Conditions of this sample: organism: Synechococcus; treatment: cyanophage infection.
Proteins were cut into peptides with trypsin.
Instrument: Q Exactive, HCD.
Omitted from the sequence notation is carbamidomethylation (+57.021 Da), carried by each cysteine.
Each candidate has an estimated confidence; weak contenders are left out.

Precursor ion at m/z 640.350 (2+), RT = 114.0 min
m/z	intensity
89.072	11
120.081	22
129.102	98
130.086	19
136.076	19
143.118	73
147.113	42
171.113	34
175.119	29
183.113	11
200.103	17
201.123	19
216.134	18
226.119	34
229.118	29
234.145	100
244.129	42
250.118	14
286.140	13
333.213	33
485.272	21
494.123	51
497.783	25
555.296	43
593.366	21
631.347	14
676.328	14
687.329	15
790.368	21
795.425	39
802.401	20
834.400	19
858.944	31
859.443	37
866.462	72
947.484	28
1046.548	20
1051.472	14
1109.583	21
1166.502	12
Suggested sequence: GIDKASDFLVSK (99%)
Modifications: none | Chemical formula: C57H94N14O19 | Calculated mass: 1278.6820 Da | Bonds covered: 9 of 11 | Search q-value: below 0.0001 | Observed mass: 1278.685 Da | Stretches of unproven order: G1-I2, S6-D7
Ion assignments: y(2) = 234.145; y(1)-H2O = 129.102; a(2) = 143.118; y(8) = 866.462; y(10)(2+) = 555.296; int. DK = 244.129; y(1) = 147.113; y(7) = 795.425; b(2) = 171.113; y(3) = 333.213; int. ID = 229.118; b(9) = 947.484; y(9)(2+) = 497.783; imm. F = 120.081; b(5) = 485.272; y(5) = 593.366; y(10) = 1109.583; b(10) = 1046.548; y(1)-NH3 = 130.086; int. ID-CO = 201.123; b(8) = 834.400; y(2)-H2O = 216.134; b(7) = 687.329; parent-H2O(2+) = 631.347; b(3) = 286.140